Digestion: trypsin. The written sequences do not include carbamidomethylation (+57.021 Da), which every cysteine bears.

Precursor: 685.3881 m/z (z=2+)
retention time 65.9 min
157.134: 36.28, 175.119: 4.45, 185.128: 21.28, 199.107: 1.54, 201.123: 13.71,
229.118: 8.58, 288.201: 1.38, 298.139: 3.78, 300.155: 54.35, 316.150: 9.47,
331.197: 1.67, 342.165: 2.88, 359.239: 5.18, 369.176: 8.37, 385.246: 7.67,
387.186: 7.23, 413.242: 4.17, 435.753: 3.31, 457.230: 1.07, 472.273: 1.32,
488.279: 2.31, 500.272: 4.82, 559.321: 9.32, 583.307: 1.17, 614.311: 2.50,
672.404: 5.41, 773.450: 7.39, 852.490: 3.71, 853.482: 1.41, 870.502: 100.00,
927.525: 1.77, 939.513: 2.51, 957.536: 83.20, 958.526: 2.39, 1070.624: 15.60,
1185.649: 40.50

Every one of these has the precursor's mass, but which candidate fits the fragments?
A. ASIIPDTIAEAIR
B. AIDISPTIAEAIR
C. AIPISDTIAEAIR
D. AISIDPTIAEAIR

Answer B: AIDISPTIAEAIR. How many b and y ions does each candidate match? 8 for A, 16 for B, 9 for C and 13 for D.

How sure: 0.99
Peak identities: {"157.134": "a2", "175.119": "y1", "185.128": "b2", "199.107": "internal PT", "201.123": "internal IS", "229.118": "internal ID", "288.201": "y2", "298.139": "internal DIS-H2O", "300.155": "b3", "316.150": "internal DIS", "359.239": "y3", "385.246": "a4", "413.242": "b4", "435.753": "y8++", "472.273": "a5", "488.279": "y4", "500.272": "b5", "559.321": "y5", "583.307": "internal PTIAEA", "672.404": "y6", "773.450": "y7", "852.490": "y8-H2O", "853.482": "y8-NH3", "870.502": "y8", "939.513": "y9-H2O", "957.536": "y9", "1070.624": "y10", "1185.649": "y11"}